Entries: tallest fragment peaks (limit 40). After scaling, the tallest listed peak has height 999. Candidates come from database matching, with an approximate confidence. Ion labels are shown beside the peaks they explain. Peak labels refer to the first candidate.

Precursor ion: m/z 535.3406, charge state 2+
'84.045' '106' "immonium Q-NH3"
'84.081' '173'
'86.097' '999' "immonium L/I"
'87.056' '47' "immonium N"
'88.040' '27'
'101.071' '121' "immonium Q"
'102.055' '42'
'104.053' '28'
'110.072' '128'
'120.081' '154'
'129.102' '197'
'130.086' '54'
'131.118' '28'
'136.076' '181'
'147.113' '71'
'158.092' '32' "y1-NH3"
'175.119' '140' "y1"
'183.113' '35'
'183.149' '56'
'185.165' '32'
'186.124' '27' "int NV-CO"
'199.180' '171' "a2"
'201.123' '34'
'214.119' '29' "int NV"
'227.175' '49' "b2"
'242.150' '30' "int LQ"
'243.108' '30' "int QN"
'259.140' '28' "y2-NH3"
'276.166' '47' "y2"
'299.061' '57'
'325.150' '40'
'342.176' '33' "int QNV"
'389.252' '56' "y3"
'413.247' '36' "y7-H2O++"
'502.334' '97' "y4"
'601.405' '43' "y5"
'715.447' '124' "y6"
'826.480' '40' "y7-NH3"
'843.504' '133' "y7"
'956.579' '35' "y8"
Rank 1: ILQNVLITR [90%]
Monoisotopic mass: 1068.6655 Da | Intensity explained: 65% | Measured neutral mass: 1068.667 Da

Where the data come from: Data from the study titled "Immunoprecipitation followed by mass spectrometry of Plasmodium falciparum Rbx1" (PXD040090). The analysed material came from Plasmodium falciparum 3D7. Experimental condition: genotype: episomal PfRbx1-myc expression; treatment: Myc-Trap immunoprecipitation; extract: anti-Myc immunoprecipitate eluate. Enzyme used for proteolysis: trypsin. Run on Q Exactive HF, fragmented with HCD.